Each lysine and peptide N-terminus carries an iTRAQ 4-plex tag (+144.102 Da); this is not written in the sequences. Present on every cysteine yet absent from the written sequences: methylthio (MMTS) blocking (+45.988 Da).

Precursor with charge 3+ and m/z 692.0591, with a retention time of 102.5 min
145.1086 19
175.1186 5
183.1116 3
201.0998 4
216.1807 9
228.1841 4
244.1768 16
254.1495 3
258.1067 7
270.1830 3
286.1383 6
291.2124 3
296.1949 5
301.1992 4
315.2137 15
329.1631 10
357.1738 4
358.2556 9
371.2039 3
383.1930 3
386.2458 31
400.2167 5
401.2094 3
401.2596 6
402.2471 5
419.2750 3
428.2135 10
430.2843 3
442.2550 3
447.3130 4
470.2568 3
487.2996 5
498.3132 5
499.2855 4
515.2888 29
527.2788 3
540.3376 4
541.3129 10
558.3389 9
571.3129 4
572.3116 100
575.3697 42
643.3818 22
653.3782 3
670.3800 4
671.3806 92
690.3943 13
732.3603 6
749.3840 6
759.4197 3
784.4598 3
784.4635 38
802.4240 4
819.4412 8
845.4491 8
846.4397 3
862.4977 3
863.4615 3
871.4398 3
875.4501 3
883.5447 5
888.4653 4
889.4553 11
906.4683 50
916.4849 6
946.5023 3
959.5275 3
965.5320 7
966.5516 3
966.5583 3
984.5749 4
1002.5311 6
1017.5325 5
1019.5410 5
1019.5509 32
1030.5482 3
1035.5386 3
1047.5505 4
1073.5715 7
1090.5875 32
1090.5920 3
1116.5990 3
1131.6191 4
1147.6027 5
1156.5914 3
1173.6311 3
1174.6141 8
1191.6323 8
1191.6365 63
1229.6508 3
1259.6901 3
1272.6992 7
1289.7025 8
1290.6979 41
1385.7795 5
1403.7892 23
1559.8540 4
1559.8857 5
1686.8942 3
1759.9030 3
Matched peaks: 175.1186 -> y1, 447.3130 -> y2, 575.3697 -> y3, 690.3943 -> y4, 819.4412 -> y5, 906.4683 -> y6, 1019.5509 -> y7, 1090.5920 -> y8, 1191.6365 -> y9, 1290.6979 -> y10, 1403.7892 -> y11, 1559.8857 -> y13, 244.1768 -> b1, 315.2137 -> b2, 386.2458 -> b3, 515.2888 -> b4, 572.3116 -> b5, 671.3806 -> b6, 784.4635 -> b7, 883.5447 -> b8, 984.5749 -> b9, 430.2843 -> y2-NH3, 558.3389 -> y3-NH3, 802.4240 -> y5-NH3, 888.4653 -> y6-H2O, 889.4553 -> y6-NH3, 1002.5311 -> y7-NH3, 1073.5715 -> y8-NH3, 1173.6311 -> y9-H2O, 1174.6141 -> y9-NH3, 1272.6992 -> y10-H2O, 1385.7795 -> y11-H2O, 653.3782 -> b6-H2O, 966.5583 -> b9-H2O, 216.1807 -> a1, 358.2556 -> a3, 487.2996 -> a4, 643.3818 -> a6, 258.1067 -> int. AEG, 286.1383 -> int. EGV, 357.1738 -> int. AEGV, 401.2596 -> int. QK, 145.1086 -> intact tag
Proposed sequence: VAAEGVIVTALSEDQKR
Confidence: firm, 99%
Molecular formula: C84[13C]6H156N24[15N]2O29; Monoisotopic mass: 2073.1674 Da; Intensity explained: 74%; Backbone bonds with an ion: 16 of 16; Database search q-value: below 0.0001; Neutral mass: 2073.155 Da; Stretches of unproven order: none

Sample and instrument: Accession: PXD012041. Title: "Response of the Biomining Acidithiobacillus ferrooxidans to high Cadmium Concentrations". Species of origin: Acidithiobacillus ferrooxidans ATCC 53993. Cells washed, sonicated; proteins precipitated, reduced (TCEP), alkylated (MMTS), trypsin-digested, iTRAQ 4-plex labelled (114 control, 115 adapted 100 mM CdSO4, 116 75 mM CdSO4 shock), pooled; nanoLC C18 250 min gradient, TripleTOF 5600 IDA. Experimental condition: strain: ATCC 53993; material: cells; itraq mix: control (114), adapted to 100 mM CdSO4 (115), 60 min shock in 75 mM CdSO4 (116). The digest was prepared with trypsin. Recorded on TripleTOF 5600.